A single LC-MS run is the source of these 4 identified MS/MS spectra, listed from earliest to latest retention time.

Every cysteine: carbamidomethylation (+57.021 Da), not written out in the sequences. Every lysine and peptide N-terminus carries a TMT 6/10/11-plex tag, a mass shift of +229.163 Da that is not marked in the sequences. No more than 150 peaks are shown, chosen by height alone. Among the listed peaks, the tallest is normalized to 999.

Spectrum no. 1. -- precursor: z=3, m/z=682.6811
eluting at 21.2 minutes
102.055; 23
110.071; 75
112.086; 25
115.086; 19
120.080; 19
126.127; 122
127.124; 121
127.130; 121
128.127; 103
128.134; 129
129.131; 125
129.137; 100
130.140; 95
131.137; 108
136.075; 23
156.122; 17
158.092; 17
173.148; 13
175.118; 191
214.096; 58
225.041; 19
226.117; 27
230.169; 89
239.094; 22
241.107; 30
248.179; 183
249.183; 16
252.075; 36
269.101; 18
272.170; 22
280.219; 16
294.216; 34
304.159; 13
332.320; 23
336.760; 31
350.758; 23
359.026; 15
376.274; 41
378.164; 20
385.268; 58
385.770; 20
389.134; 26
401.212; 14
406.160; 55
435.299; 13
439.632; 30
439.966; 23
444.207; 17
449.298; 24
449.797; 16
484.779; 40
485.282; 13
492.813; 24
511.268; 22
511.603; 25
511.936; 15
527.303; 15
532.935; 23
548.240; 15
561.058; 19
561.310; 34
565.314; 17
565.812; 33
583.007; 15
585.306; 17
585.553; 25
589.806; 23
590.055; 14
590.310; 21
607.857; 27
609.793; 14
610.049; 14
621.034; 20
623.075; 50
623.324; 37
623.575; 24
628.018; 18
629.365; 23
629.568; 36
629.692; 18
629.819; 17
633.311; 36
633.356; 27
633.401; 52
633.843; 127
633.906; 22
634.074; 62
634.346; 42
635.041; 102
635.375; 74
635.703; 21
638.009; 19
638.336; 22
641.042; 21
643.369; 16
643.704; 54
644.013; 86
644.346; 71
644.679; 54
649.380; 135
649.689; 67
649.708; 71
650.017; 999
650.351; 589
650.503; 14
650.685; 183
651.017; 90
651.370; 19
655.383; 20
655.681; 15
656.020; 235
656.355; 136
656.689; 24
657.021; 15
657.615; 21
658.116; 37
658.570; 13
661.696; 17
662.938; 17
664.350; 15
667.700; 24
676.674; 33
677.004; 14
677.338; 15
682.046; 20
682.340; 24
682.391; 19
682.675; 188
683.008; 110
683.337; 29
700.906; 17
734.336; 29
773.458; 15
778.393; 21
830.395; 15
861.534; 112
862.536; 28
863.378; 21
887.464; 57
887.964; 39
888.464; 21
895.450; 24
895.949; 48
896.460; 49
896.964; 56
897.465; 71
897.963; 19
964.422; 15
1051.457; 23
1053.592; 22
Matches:
- KLS[Phospho]QSTESVGNSDR | 99%
Formula: C75[13C]8H143N22[15N]2O33P; Precursor mass error: +0.9 ppm; Measured neutral mass: 2045.021 Da; Order not fixed by the main ion series: S3-Q4, S8-V9, G10-D13
Identified fragments: 175.118: y1+ | 548.240: y5+ | 734.336: y7+ | 863.378: y8+ | 964.422: y9+ | 1051.457: y10+ | 294.216: b1++ | 350.758: b2++ | 158.092: y1-NH3+ | 385.268: b3-H3PO4++ | 449.298: b4-H3PO4++ | 492.813: b5-H3PO4++ | 607.857: b7-H3PO4++ | 651.370: b8-H3PO4++ | 700.906: b9-H3PO4++ | 887.464: b13-H3PO4++ | 650.017: parent-H3PO4+++ | 676.674: parent-H2O+++ | 682.675: parent+++ | 102.055: immonium E | 112.086: immonium R-NH3 | 230.169: intact tag | 126.127: reporter ion | 127.124: reporter ion | 127.130: reporter ion | 128.127: reporter ion | 128.134: reporter ion | 129.131: reporter ion | 129.137: reporter ion | 130.140: reporter ion | 131.137: reporter ion | 385.770: b3-H3PO4++ 13C | 449.797: b4-H3PO4++ 13C | 650.351: parent-H3PO4+++ 13C | 650.685: parent-H3PO4+++ 13C2 | 651.017: parent-H3PO4+++ 13C3 | 677.004: parent-H2O+++ 13C | 677.338: parent-H2O+++ 13C2 | 683.008: parent+++ 13C | 683.337: parent+++ 13C2 | 887.964: b13-H3PO4++ 13C | 888.464: b13-H3PO4++ 13C2

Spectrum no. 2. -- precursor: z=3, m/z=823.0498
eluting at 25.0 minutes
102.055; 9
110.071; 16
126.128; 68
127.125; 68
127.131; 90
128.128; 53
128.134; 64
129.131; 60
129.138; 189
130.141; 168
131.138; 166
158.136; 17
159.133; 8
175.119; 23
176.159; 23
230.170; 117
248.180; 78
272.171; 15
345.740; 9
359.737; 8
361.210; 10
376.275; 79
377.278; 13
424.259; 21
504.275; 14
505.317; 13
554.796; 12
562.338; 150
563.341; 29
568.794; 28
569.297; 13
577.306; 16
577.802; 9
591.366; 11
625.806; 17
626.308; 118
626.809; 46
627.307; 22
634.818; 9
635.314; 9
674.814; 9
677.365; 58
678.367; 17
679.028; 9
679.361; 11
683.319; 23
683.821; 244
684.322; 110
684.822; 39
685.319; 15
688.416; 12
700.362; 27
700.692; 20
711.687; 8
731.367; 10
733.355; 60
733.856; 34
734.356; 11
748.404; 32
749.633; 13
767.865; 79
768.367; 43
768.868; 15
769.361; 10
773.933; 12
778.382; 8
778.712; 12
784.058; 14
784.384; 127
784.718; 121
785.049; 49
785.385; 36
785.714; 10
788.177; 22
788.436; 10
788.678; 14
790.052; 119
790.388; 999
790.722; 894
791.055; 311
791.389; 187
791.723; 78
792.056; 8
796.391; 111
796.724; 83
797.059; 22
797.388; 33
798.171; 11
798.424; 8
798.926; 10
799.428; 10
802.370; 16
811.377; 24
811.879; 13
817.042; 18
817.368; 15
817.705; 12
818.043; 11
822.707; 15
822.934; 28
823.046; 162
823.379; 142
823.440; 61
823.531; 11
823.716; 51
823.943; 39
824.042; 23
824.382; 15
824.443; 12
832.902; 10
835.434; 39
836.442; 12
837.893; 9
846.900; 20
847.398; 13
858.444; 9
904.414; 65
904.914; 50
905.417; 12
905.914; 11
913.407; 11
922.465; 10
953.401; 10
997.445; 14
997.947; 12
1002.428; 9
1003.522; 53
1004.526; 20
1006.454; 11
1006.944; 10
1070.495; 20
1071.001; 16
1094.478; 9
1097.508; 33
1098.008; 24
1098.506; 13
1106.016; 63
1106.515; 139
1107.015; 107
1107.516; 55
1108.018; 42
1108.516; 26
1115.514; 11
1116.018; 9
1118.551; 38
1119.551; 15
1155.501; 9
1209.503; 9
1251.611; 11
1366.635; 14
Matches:
- MKECEDDVS[Phospho]SADGEK | 98%
Formula: C89[13C]12H167N21[15N]3O40PS2; Precursor mass error: +0.5 ppm; Measured neutral mass: 2466.128 Da; Order not fixed by the main ion series: none
Identified fragments: 376.275: y1+ | 505.317: y2+ | 562.338: y3+ | 677.365: y4+ | 748.404: y5+ | 835.434: y6+ | 1002.428: y7+ | 361.210: b1+ | 359.737: b2++ | 424.259: b3++ | 504.275: b4++ | 568.794: b5++ | 1251.611: b6+ | 626.308: b6++ | 1366.635: b7+ | 683.821: b7++ | 733.355: b8++ | 953.401: b12++ | 1003.522: y8-H3PO4+ | 1118.551: y9-H3PO4+ | 674.814: b7-H2O++ | 767.865: b9-H3PO4++ | 811.377: b10-H3PO4++ | 846.900: b11-H3PO4++ | 904.414: b12-H3PO4++ | 997.445: b14-H3PO4++ | 790.388: parent-H3PO4+++ | 817.042: parent-H2O+++ | 823.046: parent+++ | 102.055: immonium E | 230.170: intact tag | 126.128: reporter ion | 127.125: reporter ion | 127.131: reporter ion | 128.128: reporter ion | 128.134: reporter ion | 129.131: reporter ion | 129.138: reporter ion | 130.141: reporter ion | 131.138: reporter ion | 377.278: y1+ 13C | 563.341: y3+ 13C | 569.297: b5++ 13C | 626.809: b6++ 13C | 627.307: b6++ 13C2 | 678.367: y4+ 13C | 684.322: b7++ 13C | 684.822: b7++ 13C2 | 685.319: b7++ 13C3 | 733.856: b8++ 13C | 734.356: b8++ 13C2 | 768.367: b9-H3PO4++ 13C | 768.868: b9-H3PO4++ 13C2 | 790.722: parent-H3PO4+++ 13C | 791.055: parent-H3PO4+++ 13C2 | 791.389: parent-H3PO4+++ 13C3 | 811.879: b10-H3PO4++ 13C | 823.379: parent+++ 13C | 823.716: parent+++ 13C2 | 836.442: y6+ 13C | 847.398: b11-H3PO4++ 13C | 904.914: b12-H3PO4++ 13C | 905.417: b12-H3PO4++ 13C2 | 905.914: b12-H3PO4++ 13C3 | 997.947: b14-H3PO4++ 13C | 1004.526: y8-H3PO4+ 13C | 1119.551: y9-H3PO4+ 13C

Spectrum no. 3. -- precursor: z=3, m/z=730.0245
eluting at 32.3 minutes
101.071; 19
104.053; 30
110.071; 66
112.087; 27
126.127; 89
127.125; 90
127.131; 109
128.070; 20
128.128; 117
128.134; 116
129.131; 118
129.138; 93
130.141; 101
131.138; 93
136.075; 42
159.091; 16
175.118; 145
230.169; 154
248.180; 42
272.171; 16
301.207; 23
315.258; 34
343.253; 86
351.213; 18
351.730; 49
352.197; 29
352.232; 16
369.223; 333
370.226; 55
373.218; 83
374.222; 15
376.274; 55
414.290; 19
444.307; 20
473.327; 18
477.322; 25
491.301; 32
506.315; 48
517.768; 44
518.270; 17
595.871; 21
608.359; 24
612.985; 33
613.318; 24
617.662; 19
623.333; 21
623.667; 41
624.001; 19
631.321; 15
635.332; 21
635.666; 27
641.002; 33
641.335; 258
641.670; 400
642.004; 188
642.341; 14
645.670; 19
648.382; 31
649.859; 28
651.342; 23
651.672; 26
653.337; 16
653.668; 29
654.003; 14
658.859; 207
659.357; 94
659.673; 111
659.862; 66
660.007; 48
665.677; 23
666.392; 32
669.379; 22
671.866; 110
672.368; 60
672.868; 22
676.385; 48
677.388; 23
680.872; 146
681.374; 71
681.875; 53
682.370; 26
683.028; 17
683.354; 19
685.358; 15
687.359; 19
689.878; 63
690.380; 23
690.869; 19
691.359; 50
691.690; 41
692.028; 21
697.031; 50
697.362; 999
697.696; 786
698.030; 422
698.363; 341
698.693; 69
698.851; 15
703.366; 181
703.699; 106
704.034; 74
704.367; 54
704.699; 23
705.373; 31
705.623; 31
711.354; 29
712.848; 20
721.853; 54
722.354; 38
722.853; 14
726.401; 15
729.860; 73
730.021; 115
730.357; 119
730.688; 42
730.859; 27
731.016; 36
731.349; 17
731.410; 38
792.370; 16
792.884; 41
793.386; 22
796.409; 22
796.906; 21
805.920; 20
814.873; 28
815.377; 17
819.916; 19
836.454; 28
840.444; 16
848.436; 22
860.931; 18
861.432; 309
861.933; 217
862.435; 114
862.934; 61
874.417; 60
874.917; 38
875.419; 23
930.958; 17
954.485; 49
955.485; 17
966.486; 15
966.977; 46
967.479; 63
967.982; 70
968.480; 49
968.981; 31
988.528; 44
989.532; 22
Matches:
- LYYGGGGGMGSGRPVT[Phospho]PPR | 95%
Formula: C90[13C]4H148N26[15N]O29PS; Precursor mass error: +0.8 ppm; Measured neutral mass: 2187.052 Da; Order not fixed by the main ion series: M9-R13, P14-V15
Identified fragments: 175.118: y1+ | 272.171: y2+ | 369.223: y3+ | 343.253: b1+ | 506.315: b2+ | 669.379: b3+ | 726.401: b4+ | 840.444: b6+ | 954.485: b8+ | 721.853: b13++ | 819.916: b15++ | 351.213: y3-H2O+ | 352.197: y3-NH3+ | 648.382: y6-H3PO4+ | 711.354: y16-H3PO4++ | 792.884: y17-H3PO4++ | 874.417: y18-H3PO4++ | 712.848: b13-H2O++ | 861.432: b16-H3PO4++ | 315.258: a1+ | 697.362: parent-H3PO4+++ | 730.021: parent+++ | 104.053: immonium M | 112.087: immonium R-NH3 | 136.075: immonium Y | 230.169: intact tag | 126.127: reporter ion | 127.125: reporter ion | 127.131: reporter ion | 128.128: reporter ion | 128.134: reporter ion | 129.131: reporter ion | 129.138: reporter ion | 130.141: reporter ion | 131.138: reporter ion | 370.226: y3+ 13C | 697.696: parent-H3PO4+++ 13C | 698.030: parent-H3PO4+++ 13C2 | 698.363: parent-H3PO4+++ 13C3 | 722.354: b13++ 13C | 722.853: b13++ 13C2 | 730.357: parent+++ 13C | 730.688: parent+++ 13C2 | 731.016: parent+++ 13C3 | 793.386: y17-H3PO4++ 13C | 861.933: b16-H3PO4++ 13C | 862.435: b16-H3PO4++ 13C2 | 862.934: b16-H3PO4++ 13C3 | 874.917: y18-H3PO4++ 13C | 875.419: y18-H3PO4++ 13C2 | 955.485: b8+ 13C

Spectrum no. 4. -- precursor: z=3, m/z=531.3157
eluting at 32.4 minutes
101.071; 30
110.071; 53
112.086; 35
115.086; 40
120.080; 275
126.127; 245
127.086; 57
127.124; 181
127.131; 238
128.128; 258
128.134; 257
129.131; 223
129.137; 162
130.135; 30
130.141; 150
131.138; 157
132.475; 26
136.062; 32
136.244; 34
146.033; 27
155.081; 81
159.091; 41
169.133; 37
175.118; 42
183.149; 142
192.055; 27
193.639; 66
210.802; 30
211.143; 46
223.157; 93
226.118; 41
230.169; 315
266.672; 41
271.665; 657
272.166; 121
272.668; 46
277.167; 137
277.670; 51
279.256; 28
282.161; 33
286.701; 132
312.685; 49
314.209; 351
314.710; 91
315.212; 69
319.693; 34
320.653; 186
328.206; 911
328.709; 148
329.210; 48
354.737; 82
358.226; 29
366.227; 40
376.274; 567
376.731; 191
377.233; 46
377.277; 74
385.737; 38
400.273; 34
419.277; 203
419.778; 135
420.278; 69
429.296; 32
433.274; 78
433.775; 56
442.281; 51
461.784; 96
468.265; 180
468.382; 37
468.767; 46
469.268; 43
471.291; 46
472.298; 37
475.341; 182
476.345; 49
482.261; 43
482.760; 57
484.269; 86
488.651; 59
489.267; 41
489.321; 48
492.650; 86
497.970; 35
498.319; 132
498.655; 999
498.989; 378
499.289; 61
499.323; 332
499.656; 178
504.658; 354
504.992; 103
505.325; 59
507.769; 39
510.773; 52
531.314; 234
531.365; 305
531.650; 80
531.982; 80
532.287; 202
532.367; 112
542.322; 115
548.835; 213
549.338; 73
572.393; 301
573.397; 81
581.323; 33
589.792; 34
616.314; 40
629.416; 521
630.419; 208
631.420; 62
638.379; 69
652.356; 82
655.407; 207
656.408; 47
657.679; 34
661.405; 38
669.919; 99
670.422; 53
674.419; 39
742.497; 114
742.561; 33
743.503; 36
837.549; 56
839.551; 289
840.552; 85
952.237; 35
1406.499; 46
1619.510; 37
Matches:
- RSS[Phospho]LPIGPVK | 85%
- RS[Phospho]SLPIGPVK | 10%
Localization is not certain.
Formula: C63[13C]8H125N16[15N]2O20P; Precursor mass error: -0.7 ppm; Measured neutral mass: 1590.925 Da; Order not fixed by the main ion series: S2-S3
Identified fragments for the first candidate: 376.274: y1+ | 475.341: y2+ | 572.393: y3+ | 286.701: y3++ | 629.416: y4+ | 742.497: y5+ | 839.551: y6+ | 193.639: b1++ | 320.653: b3++ | 482.261: b6++ | 510.773: b7++ | 542.322: b3-H3PO4+ | 271.665: b3-H3PO4++ | 655.407: b4-H3PO4+ | 328.206: b4-H3PO4++ | 376.731: b5-H3PO4++ | 433.274: b6-H3PO4++ | 461.784: b7-H3PO4++ | 498.655: parent-H3PO4+++ | 531.314: parent+++ | 127.086: int(GP-CO) | 155.081: int(GP) | 183.149: int(LP-CO) | 211.143: int(LP) | 112.086: immonium R-NH3 | 230.169: intact tag | 126.127: reporter ion | 127.124: reporter ion | 127.131: reporter ion | 128.128: reporter ion | 128.134: reporter ion | 129.131: reporter ion | 129.137: reporter ion | 130.135: reporter ion | 130.141: reporter ion | 131.138: reporter ion | 272.166: b3-H3PO4++ 13C | 272.668: b3-H3PO4++ 13C2 | 328.709: b4-H3PO4++ 13C | 329.210: b4-H3PO4++ 13C2 | 377.233: b5-H3PO4++ 13C | 377.277: y1+ 13C | 433.775: b6-H3PO4++ 13C | 476.345: y2+ 13C | 498.989: parent-H3PO4+++ 13C | 499.323: parent-H3PO4+++ 13C2 | 499.656: parent-H3PO4+++ 13C3 | 531.650: parent+++ 13C | 531.982: parent+++ 13C2 | 573.397: y3+ 13C | 630.419: y4+ 13C | 631.420: y4+ 13C2 | 656.408: b4-H3PO4+ 13C | 743.503: y5+ 13C | 840.552: y6+ 13C

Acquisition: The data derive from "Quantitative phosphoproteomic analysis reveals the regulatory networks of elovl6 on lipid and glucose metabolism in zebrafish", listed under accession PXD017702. This sample is of Danio rerio origin. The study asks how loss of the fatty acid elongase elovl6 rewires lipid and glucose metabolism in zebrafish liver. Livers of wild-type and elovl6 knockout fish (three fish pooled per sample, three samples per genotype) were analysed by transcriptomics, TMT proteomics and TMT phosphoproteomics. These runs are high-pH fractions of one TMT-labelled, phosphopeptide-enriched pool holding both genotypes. Conditions of this sample: material: liver; extract: IMAC phosphopeptide enrichment; tmt mix: wild type and elovl6 knockout livers. Protease for the digest: trypsin. Data were collected with HCD fragmentation on Q Exactive Plus.